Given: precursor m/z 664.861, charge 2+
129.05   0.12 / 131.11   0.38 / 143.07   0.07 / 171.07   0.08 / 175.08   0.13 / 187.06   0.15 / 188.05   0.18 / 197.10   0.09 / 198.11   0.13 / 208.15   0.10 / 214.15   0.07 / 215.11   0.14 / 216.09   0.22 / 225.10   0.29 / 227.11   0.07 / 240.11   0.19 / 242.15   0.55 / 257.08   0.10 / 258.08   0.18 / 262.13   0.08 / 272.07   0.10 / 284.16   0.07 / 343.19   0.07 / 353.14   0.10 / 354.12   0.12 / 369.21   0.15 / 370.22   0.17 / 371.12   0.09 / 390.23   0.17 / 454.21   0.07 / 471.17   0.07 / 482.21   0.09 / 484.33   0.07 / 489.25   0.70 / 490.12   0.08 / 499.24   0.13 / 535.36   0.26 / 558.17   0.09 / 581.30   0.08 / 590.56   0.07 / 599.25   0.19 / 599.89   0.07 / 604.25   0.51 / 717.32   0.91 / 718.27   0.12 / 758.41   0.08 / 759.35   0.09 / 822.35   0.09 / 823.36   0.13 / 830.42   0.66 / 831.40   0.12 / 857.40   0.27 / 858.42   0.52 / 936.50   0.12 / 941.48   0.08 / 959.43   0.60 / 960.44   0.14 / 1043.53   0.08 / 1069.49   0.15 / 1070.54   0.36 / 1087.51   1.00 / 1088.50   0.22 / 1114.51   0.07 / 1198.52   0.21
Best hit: LQQEILDVQSR [99%]
Formula: C56H97N17O20; Matched intensity: 63%; Protein: Advillin (AVIL, O75366); Species: Homo sapiens
Ion assignments: 175.08 y1 +R | 262.13 y2 +S | 390.23 y3 +Q | 489.25 y4 +V | 604.25 y5 +D | 717.32 y6 +L | 830.42 y7 +I | 959.43 y8 +E | 1087.51 y9 +Q | 242.15 b2 +LQ | 370.22 b3 +Q | 499.24 b4 +E | 941.48 y8-H2O | 1069.49 y9-H2O | 1070.54 y9-NH3 | 535.36 y9-H2O++ | 1198.52 y10-NH3 | 225.10 b2-NH3 | 353.14 b3-NH3 | 482.21 b4-NH3 | 822.35 b7-H2O | 823.36 b7-NH3 | 214.15 a2 | 490.12 y4 isotope | 718.27 y6 isotope | 831.40 y7 isotope | 960.44 y8 isotope | 1088.50 y9 isotope

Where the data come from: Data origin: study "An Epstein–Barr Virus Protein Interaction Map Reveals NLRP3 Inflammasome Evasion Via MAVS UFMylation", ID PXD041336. The specimen is from Homo sapiens. Experimental condition: strain: P3HR-1 ZHT/RHT (Burkitt lymphoma B cell line, type II EBV); material: cells; genotype: doxycycline-inducible HA-tagged EBV ORF; treatment: lytic induction (4-hydroxytamoxifen 400 nM and sodium butyrate 500 µM) plus doxycycline 5 µg/ml bait induction; time: 24 h lytic induction, 15 h doxycycline; medium: RPMI-1640 with 10% FBS; extract: anti-HA affinity purification, HA peptide elution. Digested with trypsin. Acquisition: HCD on Orbitrap Fusion Lumos. Expect fragment mass errors of up to 0.5 m/z.